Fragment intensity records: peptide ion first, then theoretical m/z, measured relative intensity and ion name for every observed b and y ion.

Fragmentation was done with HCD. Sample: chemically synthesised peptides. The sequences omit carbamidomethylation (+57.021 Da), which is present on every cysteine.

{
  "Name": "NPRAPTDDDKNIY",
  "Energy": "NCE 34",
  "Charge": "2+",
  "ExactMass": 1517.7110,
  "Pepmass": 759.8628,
  "msms": [[182.081, 33, "y1+"], [212.103, 24, "b2+"], [295.165, 57, "y2+"], [368.204, 177, "b3+"], [376.688, 6, "b7++"], [409.208, 8, "y3+"], [434.201, 20, "b8++"], [439.241, 174, "b4+"], [491.715, 37, "b9++"], [492.219, 6, "y8++"], [536.294, 16, "b5+"], [537.303, 24, "y4+"], [555.762, 187, "b10++"], [612.784, 999, "b11++"], [637.342, 81, "b6+"], [669.326, 174, "b12++"], [702.841, 6, "y12++"], [752.369, 332, "b7+"], [767.357, 5, "y6+"], [867.396, 348, "b8+"], [882.384, 13, "y7+"], [982.422, 622, "b9+"], [983.432, 141, "y8+"], [1110.517, 229, "b10+"], [1224.560, 42, "b11+"]]
}

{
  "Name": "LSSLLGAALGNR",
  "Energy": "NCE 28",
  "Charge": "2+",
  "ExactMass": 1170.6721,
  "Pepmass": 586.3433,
  "msms": [[175.119, 35, "y1+"], [201.123, 137, "b2+"], [288.155, 103, "b3+"], [289.162, 28, "y2+"], [346.183, 117, "y3+"], [386.227, 33, "y8++"], [401.239, 185, "b4+"], [442.769, 10, "y9++"], [459.267, 109, "y4+"], [514.324, 72, "b5+"], [529.801, 14, "y11++"], [530.305, 173, "y5+"], [601.342, 123, "y6+"], [658.363, 999, "y7+"], [713.419, 28, "b8+"], [771.447, 410, "y8+"], [884.531, 56, "y9+"], [971.563, 109, "y10+"], [1058.595, 54, "y11+"]]
}

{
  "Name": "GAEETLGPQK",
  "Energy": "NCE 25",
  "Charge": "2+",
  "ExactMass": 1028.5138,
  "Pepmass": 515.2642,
  "msms": [[129.066, 413, "b2+"], [147.113, 150, "y1+"], [258.108, 196, "b3+"], [271.668, 4, "y5++"], [275.171, 23, "y2+"], [322.192, 29, "y6++"], [372.224, 202, "y3+"], [386.714, 5, "y7++"], [387.151, 116, "b4+"], [429.246, 999, "y4+"], [451.235, 195, "y8++"], [486.753, 37, "y9++"], [488.199, 98, "b5+"], [542.330, 341, "y5+"], [601.283, 108, "b6+"], [643.377, 564, "y6+"], [658.304, 53, "b7+"], [772.420, 560, "y7+"], [901.463, 336, "y8+"]]
}

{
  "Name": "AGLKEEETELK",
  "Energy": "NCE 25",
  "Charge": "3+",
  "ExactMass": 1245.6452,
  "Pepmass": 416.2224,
  "msms": [[129.066, 119, "b2+"], [147.113, 80, "y1+"], [185.626, 2, "b4++"], [242.150, 9, "b3+"], [245.647, 24, "y4++"], [250.147, 5, "b5++"], [260.197, 181, "y2+"], [310.169, 1, "y5++"], [314.669, 17, "b6++"], [370.245, 8, "b4+"], [379.190, 18, "b7++"], [389.239, 42, "y3+"], [429.714, 7, "b8++"], [490.287, 192, "y4+"], [499.287, 23, "b5+"], [503.259, 257, "y8++"], [559.801, 284, "y9++"], [588.311, 999, "y10++"], [619.330, 71, "y5+"], [628.330, 81, "b6+"], [748.372, 48, "y6+"], [757.373, 34, "b7+"], [858.420, 9, "b8+"], [877.415, 143, "y7+"], [987.463, 8, "b9+"], [1005.510, 25, "y8+"]]
}

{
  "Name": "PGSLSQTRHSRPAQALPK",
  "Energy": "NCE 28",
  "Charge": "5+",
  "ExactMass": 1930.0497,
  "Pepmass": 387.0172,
  "msms": [[122.586, 43, "y2++"], [147.113, 309, "y1+"], [155.081, 147, "b2+"], [242.114, 243, "b3+"], [244.166, 999, "y2+"], [322.170, 44, "b9+++"], [355.198, 110, "b4+"], [357.250, 102, "y3+"], [428.287, 82, "y4+"], [454.597, 219, "y12+++"], [459.244, 344, "b13+++"], [497.283, 172, "y13+++"], [501.931, 883, "b14+++"], [525.610, 642, "b15+++"], [526.294, 524, "y14+++"], [563.988, 84, "y15+++"], [570.288, 60, "b6+"], [752.392, 194, "b14++"], [787.911, 77, "b15++"]]
}

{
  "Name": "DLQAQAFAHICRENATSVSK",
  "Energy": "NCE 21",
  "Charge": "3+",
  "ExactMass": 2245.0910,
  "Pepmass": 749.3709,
  "msms": [[147.113, 50, "y1+"], [229.118, 235, "b2+"], [234.145, 98, "y2+"], [357.177, 386, "b3+"], [428.214, 237, "b4+"], [556.273, 59, "b5+"], [576.277, 78, "y10++"], [627.310, 168, "b6+"], [632.819, 79, "y11++"], [701.349, 208, "y12++"], [736.867, 272, "y13++"], [774.378, 74, "b7+"], [810.402, 390, "y14++"], [845.415, 48, "b8+"], [845.920, 544, "y15++"], [909.949, 644, "y16++"], [945.468, 999, "y17++"], [957.450, 36, "b17++"], [1006.984, 69, "b18++"], [1009.497, 387, "y18++"], [1050.500, 87, "b19++"], [1095.558, 32, "b10+"]]
}

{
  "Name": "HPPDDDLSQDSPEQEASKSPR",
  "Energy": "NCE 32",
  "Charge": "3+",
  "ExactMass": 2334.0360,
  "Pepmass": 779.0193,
  "msms": [[175.119, 69, "y1+"], [235.119, 696, "b2+"], [272.172, 218, "y2+"], [287.669, 42, "y5++"], [323.188, 62, "y6++"], [359.204, 338, "y3+"], [439.188, 98, "b8++"], [451.738, 157, "y8++"], [487.299, 113, "y4+"], [516.259, 64, "y9++"], [560.731, 48, "b10++"], [562.226, 63, "b5+"], [564.786, 999, "y10++"], [574.331, 351, "y5+"], [604.247, 36, "b11++"], [608.302, 496, "y11++"], [645.368, 531, "y6+"], [665.815, 106, "y12++"], [677.253, 257, "b6+"], [729.845, 63, "y13++"], [773.361, 905, "y14++"], [774.410, 515, "y7+"], [790.337, 450, "b7+"], [829.903, 82, "y15++"], [877.369, 217, "b8+"], [887.416, 86, "y16++"], [902.469, 399, "y8+"], [944.930, 60, "y17++"], [1002.443, 57, "y18++"], [1005.427, 97, "b9+"], [1031.512, 293, "y9+"], [1050.969, 382, "y19++"], [1099.496, 324, "y20++"], [1120.454, 200, "b10+"], [1128.564, 776, "y10+"], [1207.486, 395, "b11+"], [1215.596, 225, "y11+"], [1330.623, 149, "y12+"], [1433.582, 53, "b13+"]]
}

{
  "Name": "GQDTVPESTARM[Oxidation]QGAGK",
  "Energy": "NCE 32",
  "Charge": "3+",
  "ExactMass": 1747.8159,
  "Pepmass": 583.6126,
  "msms": [[147.113, 15, "y1+"], [186.087, 153, "b2+"], [204.134, 37, "y2+"], [275.171, 11, "y3+"], [301.114, 44, "b3+"], [332.193, 20, "y4+"], [402.162, 25, "b4+"], [460.251, 5, "y5+"], [501.230, 14, "b5+"], [511.756, 44, "y10++"], [576.277, 20, "y11++"], [607.287, 17, "y6+"], [624.804, 999, "y12++"], [674.338, 119, "y13++"], [724.862, 84, "y14++"], [763.388, 5, "y7+"], [782.375, 255, "y15++"], [834.425, 11, "y8+"], [935.473, 10, "y9+"], [1022.505, 29, "y10+"], [1151.547, 13, "y11+"], [1248.600, 79, "y12+"], [1289.579, 3, "b12+"]]
}

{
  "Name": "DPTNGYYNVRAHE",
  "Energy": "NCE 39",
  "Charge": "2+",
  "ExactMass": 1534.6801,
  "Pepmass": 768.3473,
  "msms": [[148.060, 271, "y1+"], [213.087, 753, "b2+"], [285.119, 692, "y2+"], [314.135, 461, "b3+"], [356.156, 278, "y3+"], [485.199, 111, "b5+"], [512.258, 430, "y4+"], [554.762, 94, "y9++"], [611.326, 333, "y5+"], [725.369, 608, "y6+"], [888.432, 999, "y7+"], [1051.496, 326, "y8+"], [1108.517, 705, "y9+"], [1222.560, 369, "y10+"], [1323.608, 123, "y11+"]]
}

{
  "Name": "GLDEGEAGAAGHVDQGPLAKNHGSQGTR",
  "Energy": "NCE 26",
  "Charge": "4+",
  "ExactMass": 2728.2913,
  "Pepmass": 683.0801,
  "msms": [[171.113, 216, "b2+"], [286.139, 193, "y8+++"], [286.140, 193, "b3+"], [415.182, 90, "b4+"], [472.204, 19, "b5+"], [484.255, 13, "y14+++"], [492.752, 10, "y9++"], [528.271, 10, "y10++"], [548.279, 9, "y5+"], [601.246, 32, "b6+"], [605.300, 22, "y6+"], [620.314, 64, "y18+++"], [633.339, 26, "y12++"], [643.993, 118, "y19+++"], [661.850, 38, "y13++"], [667.672, 77, "y20+++"], [672.284, 41, "b7+"], [686.679, 550, "y21+++"], [710.358, 603, "y22+++"], [725.879, 54, "y14++"], [742.359, 33, "y7+"], [753.372, 207, "y23+++"], [772.379, 999, "y24+++"], [783.393, 55, "y15++"], [815.394, 333, "y25+++"], [832.927, 33, "y16++"], [853.736, 997, "y26+++"], [856.402, 20, "y8+"], [901.456, 23, "y17++"], [929.967, 57, "y18++"], [965.486, 40, "y19++"], [1029.515, 37, "y21++"], [1065.033, 27, "y22++"]]
}

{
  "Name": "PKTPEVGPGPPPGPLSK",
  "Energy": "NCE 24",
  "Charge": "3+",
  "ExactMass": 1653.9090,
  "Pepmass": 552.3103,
  "msms": [[147.113, 82, "y1+"], [226.155, 124, "b2+"], [234.145, 33, "y2+"], [277.153, 25, "b5++"], [326.687, 44, "b6++"], [327.203, 75, "b3+"], [348.208, 91, "y7++"], [355.198, 70, "b7++"], [396.734, 947, "y8++"], [403.724, 117, "b8++"], [425.245, 45, "y9++"], [432.235, 404, "b9++"], [444.282, 28, "y4+"], [473.771, 999, "y10++"], [480.761, 271, "b10++"], [502.282, 589, "y11++"], [529.287, 87, "b11++"], [553.298, 154, "b5+"], [598.356, 295, "y6+"], [606.325, 60, "b13++"], [616.338, 29, "y13++"], [652.366, 218, "b6+"], [664.864, 101, "y14++"], [695.409, 627, "y7+"], [709.388, 356, "b7+"], [711.393, 57, "b15++"], [715.388, 163, "y15++"], [754.909, 31, "b16++"], [779.435, 60, "y16++"], [792.461, 514, "y8+"], [849.483, 247, "y9+"], [863.462, 435, "b9+"], [946.536, 77, "y10+"], [1003.557, 45, "y11+"]]
}

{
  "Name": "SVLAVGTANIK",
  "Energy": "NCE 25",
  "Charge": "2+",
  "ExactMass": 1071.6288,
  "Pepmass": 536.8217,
  "msms": [[147.113, 31, "y1+"], [187.108, 513, "b2+"], [260.197, 18, "y2+"], [300.192, 445, "b3+"], [351.711, 71, "y7++"], [371.229, 426, "b4+"], [374.240, 37, "y3+"], [387.229, 9, "y8++"], [443.771, 192, "y9++"], [445.277, 47, "y4+"], [470.297, 94, "b5+"], [493.306, 3, "y10++"], [527.319, 13, "b6+"], [546.325, 105, "y5+"], [603.346, 999, "y6+"], [628.366, 6, "b7+"], [702.414, 730, "y7+"], [773.452, 632, "y8+"], [813.446, 3, "b9+"], [886.536, 495, "y9+"], [926.531, 5, "b10+"]]
}

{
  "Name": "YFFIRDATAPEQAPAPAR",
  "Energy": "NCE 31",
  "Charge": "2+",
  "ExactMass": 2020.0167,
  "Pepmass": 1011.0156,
  "msms": [[175.119, 581, "y1+"], [311.139, 529, "b2+"], [343.209, 267, "y3+"], [458.207, 443, "b3+"], [511.299, 310, "y5+"], [582.336, 264, "y6+"], [710.394, 592, "y7+"], [720.351, 89, "b12++"], [725.873, 185, "y14++"], [727.393, 233, "b5+"], [755.870, 87, "b13++"], [782.416, 152, "y15++"], [842.420, 679, "b6+"], [855.950, 82, "y16++"], [913.457, 116, "b7+"], [936.490, 944, "y9+"], [1007.527, 439, "y10+"], [1014.504, 127, "b8+"], [1085.542, 467, "b9+"], [1108.575, 370, "y11+"], [1179.612, 999, "y12+"], [1294.639, 711, "y13+"], [1311.637, 732, "b11+"], [1439.695, 211, "b12+"], [1510.733, 633, "b13+"], [1678.822, 394, "b15+"]]
}